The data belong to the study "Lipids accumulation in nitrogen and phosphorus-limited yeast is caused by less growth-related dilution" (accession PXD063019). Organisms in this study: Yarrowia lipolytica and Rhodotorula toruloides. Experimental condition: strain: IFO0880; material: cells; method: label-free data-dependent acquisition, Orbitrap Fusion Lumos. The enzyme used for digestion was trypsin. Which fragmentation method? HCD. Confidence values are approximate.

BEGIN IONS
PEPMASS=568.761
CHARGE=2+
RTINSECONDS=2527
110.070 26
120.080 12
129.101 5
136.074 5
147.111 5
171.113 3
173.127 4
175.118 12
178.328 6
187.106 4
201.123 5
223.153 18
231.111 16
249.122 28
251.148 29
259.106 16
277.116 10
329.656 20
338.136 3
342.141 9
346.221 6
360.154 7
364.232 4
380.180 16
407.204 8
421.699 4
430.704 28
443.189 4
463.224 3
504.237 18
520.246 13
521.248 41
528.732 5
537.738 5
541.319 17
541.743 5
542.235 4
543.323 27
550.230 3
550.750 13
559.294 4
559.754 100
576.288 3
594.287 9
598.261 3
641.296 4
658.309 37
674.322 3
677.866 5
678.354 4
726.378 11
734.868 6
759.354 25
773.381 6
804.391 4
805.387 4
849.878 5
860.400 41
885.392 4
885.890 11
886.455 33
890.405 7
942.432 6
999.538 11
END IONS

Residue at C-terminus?
Arginine, i.e. R.

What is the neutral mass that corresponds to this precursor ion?
Applying (m/z − 1.00728) × 2 yields 1135.507 Da.

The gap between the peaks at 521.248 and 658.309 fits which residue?
A residue mass of 137.059, that of histidine (H), matches the observed gap of 137.061.

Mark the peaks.
175.118: y1; 407.204: y3; 521.248: y4; 658.309: y5; 329.656: y5^2; 759.354: y6; 380.180: y6^2; 860.400: y7; 430.704: y7^2; 504.237: y8^2; 277.116: b2; 421.699: y7-H2O^2; 259.106: b2-H2O; 360.154: b3-H2O; 598.261: b5-H2O; 249.122: a2; 559.754: parent-H2O^2; 110.070: imm. H; 120.080: imm. F

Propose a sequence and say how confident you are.
EFTTHNTMR (99%)

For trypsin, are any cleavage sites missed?
There are none.

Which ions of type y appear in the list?
y1, y3, y4, y5, y6, y7 and y8.

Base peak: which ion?
The annotation at m/z 559.754 is parent-H2O^2, which stands for the whole peptide after loss of water.